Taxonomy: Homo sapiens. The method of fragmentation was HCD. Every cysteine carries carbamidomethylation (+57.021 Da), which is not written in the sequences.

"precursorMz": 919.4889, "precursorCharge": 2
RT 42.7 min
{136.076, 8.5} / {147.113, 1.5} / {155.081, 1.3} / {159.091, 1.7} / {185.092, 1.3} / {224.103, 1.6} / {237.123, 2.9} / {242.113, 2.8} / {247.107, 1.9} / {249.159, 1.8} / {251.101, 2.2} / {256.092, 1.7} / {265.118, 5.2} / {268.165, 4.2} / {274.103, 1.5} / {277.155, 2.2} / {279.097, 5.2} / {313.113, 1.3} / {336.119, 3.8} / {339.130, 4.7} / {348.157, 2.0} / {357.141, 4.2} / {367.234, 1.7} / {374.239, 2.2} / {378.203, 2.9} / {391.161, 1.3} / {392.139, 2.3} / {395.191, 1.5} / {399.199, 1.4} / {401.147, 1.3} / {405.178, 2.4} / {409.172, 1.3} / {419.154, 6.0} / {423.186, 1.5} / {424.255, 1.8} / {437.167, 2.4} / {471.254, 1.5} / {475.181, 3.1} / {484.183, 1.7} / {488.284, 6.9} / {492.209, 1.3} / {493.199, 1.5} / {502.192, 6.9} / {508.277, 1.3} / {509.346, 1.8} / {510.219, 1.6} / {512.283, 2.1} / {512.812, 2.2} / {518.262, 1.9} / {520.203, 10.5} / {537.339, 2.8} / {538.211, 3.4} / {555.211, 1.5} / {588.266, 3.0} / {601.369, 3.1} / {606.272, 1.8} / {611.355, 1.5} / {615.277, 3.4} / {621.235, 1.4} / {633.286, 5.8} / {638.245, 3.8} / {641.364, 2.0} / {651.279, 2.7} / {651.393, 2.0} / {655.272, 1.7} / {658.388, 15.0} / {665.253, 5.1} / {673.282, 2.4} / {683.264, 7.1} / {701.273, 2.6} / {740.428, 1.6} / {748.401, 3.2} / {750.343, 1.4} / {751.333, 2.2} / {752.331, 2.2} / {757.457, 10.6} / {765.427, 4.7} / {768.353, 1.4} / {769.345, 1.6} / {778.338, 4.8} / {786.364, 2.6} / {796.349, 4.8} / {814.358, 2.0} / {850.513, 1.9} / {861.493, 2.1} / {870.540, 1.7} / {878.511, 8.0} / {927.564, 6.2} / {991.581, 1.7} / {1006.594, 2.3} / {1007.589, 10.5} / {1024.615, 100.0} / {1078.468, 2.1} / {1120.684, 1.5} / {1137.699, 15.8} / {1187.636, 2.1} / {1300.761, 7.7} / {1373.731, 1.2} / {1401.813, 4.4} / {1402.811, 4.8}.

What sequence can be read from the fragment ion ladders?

For precursor m/z 919.4889 and charge 2+: neutral mass 1836.963 Da.

For the y series, read from the C-terminus and start from water plus a proton (19.018):
y1 147.113: +128.095 = K
y3 374.239: +227.126 = tentatively A + R, or L/I + N, or Q + V, order unknown
y4 488.284: +114.045 = N
y5 601.369: +113.085 = L/I
y6 658.388: +57.019 = G
y7 757.457: +99.069 = V
y8 870.540: +113.083 = L/I
y9 927.564: +57.024 = G
y10 1024.615: +97.051 = P
y11 1137.699: +113.084 = L/I
y12 1300.761: +163.062 = Y
y13 1401.813: +101.052 = T
From the final y ion to the full peptide (MH+): 436.16 = a gap of unknown composition

Series: b; read from: N-terminus; start: a proton (1.007):
b2 279.097: +278.090 = tentatively D + Y, or F + M, or M + M(+15.99), order unknown
b3 336.119: +57.022 = G
b4 437.167: +101.048 = T
b5 538.211: +101.044 = T
b6 701.273: +163.062 = Y
b7 814.358: +113.085 = L/I

Sequence with mass gaps: [278.090 Da]GTTYLPGLVGLN[227.126 Da]K. Any L could be I.

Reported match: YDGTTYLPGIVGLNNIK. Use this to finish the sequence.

278.090: YD, 278.090 by calculation
227.126: NI, 227.127 by calculation
Total: 1836.962 Da calculated, 1836.963 Da from the precursor.

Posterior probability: 99%
Peak annotations:
| m/z | ion |
|---|---|
| 147.11 | y1 |
| 374.24 | y3 |
| 488.28 | y4 |
| 601.37 | y5 |
| 658.39 | y6 |
| 757.46 | y7 |
| 870.54 | y8 |
| 927.56 | y9 |
| 1024.62 | y10 |
| 512.81 | y10^2 |
| 1137.70 | y11 |
| 1300.76 | y12 |
| 1401.81 | y13 |
| 279.10 | b2 |
| 336.12 | b3 |
| 437.17 | b4 |
| 538.21 | b5 |
| 701.27 | b6 |
| 814.36 | b7 |
| 471.25 | y4-17 |
| 641.36 | y6-17 |
| 740.43 | y7-17 |
| 1007.59 | y10-17 |
| 419.15 | b4-18 |
| 520.20 | b5-18 |
| 683.26 | b6-18 |
| 796.35 | b7-18 |
| 251.10 | a2 |
| 409.17 | a4 |
| 510.22 | a5 |
| 673.28 | a6 |
| 786.36 | a7 |
| 155.08 | internal PG |
| 237.12 | internal TY-28 |
| 247.11 | internal TY-18 |
| 249.16 | internal YL-28 |
| 256.09 | internal DGT-18 |
| 265.12 | internal TY |
| 268.17 | internal LPG |
| 274.10 | internal DGT |
| 277.16 | internal YL |
| 367.23 | internal PGIV |
| 378.20 | internal TYL |
| 399.20 | internal GLNN |
| 423.19 | internal GTTY |
| 424.26 | internal PGIVG |
| 537.34 | internal PGIVGL |
| 136.08 | immonium Y |
| 1402.81 | y13+i |